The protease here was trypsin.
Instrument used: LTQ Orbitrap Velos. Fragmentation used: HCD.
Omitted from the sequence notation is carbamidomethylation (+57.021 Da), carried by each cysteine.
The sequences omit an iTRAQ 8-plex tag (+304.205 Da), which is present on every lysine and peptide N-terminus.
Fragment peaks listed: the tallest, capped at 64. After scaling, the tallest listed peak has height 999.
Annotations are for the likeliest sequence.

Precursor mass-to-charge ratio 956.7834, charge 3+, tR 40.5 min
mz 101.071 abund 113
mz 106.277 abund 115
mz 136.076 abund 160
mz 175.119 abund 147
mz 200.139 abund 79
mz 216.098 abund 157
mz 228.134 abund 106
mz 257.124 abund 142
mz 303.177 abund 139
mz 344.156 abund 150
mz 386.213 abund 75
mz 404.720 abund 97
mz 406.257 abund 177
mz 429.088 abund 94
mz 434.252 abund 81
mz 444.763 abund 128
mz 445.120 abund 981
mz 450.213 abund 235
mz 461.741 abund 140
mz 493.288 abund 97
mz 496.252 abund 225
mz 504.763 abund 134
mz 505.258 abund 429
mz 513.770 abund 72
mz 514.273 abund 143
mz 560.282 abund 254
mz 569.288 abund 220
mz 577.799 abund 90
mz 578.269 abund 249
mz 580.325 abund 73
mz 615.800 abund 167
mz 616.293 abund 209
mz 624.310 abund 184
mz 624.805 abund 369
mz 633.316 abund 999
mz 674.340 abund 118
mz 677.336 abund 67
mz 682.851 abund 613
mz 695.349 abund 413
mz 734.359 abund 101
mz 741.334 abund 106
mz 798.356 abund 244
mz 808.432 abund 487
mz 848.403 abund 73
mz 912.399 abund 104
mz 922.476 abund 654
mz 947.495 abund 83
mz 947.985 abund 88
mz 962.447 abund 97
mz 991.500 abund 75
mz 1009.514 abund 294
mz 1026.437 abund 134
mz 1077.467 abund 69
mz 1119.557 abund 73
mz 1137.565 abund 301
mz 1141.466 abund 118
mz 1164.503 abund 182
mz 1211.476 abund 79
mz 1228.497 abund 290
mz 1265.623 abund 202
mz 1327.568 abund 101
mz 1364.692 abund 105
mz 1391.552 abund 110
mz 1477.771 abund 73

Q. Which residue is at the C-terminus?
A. Arginine (R).

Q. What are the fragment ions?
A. [(175.119, "y1+ +R"), (303.177, "y2+ +Q"), (450.213, "y3+ +M(ox)"), (578.269, "y4+ +Q"), (741.334, "y5+ +Y"), (798.356, "y6+ +G"), (912.399, "y7+ +N"), (1026.437, "y8+ +N"), (1141.466, "y9+ +D"), (1228.497, "y10+ +S"), (1391.552, "y11+ +Y"), (406.257, "b1+ +T"), (493.288, "b2+ +S"), (580.325, "b3+ +S"), (695.349, "b4+ +D"), (808.432, "b5+ +L"), (922.476, "b6+ +N"), (1009.514, "b7+ +S"), (1137.565, "b8+ +Q"), (1265.623, "b9+ +Q"), (1364.692, "b10+ +V"), (1477.771, "b11+ +L"), (386.213, "y3-CH4SO+"), (514.273, "y4-CH4SO+"), (734.359, "y6-CH4SO+"), (848.403, "y7-CH4SO+"), (962.447, "y8-CH4SO+"), (1077.467, "y9-CH4SO+"), (1164.503, "y10-CH4SO+"), (1211.476, "y10-NH3+"), (1327.568, "y11-CH4SO+"), (677.336, "b4-H2O+"), (991.500, "b7-H2O+"), (1119.557, "b8-H2O+"), (200.139, "internal LN-CO"), (216.098, "internal SQ"), (228.134, "internal LN"), (257.124, "internal QQ"), (344.156, "internal SQQ"), (101.071, "imm. Q"), (136.076, "imm. Y")]

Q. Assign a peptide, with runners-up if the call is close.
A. {"TSSDLNSQQVLYSDNNGYQM(ox)QR": "99%"}

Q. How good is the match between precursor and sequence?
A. A theoretical m/z of 956.7839 puts the error at -0.5 ppm.